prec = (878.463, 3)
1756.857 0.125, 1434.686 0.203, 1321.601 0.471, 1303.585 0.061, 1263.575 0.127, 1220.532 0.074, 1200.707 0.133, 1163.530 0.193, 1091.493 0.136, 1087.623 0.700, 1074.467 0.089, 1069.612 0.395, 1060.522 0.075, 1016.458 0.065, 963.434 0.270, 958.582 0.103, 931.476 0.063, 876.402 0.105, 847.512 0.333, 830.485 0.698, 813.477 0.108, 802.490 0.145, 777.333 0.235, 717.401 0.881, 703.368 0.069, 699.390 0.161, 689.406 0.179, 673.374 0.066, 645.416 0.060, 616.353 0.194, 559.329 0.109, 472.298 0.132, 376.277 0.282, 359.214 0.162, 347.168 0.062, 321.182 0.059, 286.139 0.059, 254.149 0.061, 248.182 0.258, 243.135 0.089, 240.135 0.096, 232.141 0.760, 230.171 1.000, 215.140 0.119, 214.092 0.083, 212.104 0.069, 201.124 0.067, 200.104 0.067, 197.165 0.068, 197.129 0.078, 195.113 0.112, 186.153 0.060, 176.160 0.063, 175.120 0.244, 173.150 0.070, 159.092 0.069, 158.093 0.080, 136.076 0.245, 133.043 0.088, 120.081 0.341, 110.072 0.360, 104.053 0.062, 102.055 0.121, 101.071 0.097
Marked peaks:
101.071  immonium Q
102.055  a1
133.043  immonium C(cam)
158.093  y1-NH3
175.120  y1
215.140  a2
230.171  cleaved tag
232.141  y2
243.135  b2
347.168  y3
777.333  y7
876.402  y8
958.582  b7
963.434  y9
1069.612  b8-H2O
1074.467  y10-NH3
1087.623  b8
1091.493  y10
1200.707  b9
1263.575  y12
Match: ELSGTIK(tmt)EILGTAQSVGC(cam)NVDGR (almost certain)
Backbone bonds with an ion: 12 of 22; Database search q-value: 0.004; From protein: Large ribosomal subunit protein uL11 (RPL12, P30050); Residues: 124-146; Species: Homo sapiens; Measured neutral mass: 2632.367 Da; Order not fixed by the main ion series: E1-L2, S3-K7, L10-G11, T12-A13, G17-V20

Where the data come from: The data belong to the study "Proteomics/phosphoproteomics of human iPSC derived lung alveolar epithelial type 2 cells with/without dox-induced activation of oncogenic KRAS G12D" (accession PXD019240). Sample origin: Homo sapiens. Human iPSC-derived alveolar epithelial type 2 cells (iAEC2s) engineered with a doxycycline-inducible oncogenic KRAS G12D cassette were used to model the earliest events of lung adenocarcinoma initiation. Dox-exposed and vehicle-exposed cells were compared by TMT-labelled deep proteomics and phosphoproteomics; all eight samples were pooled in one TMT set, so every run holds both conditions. Recorded for this sample: strain: iPSC line with NKX2-1 GFP and SFTPC tdTomato reporters; material: iPSC-derived alveolar epithelial type 2 cells; genotype: doxycycline-inducible KRAS G12D in AAVS1; extract: whole proteome; tmt mix: doxycycline vs vehicle. The sample was digested using trypsin. The spectra were recorded on Q Exactive HF-X. The software merged each recognised isotope cluster into one peak at charge 1.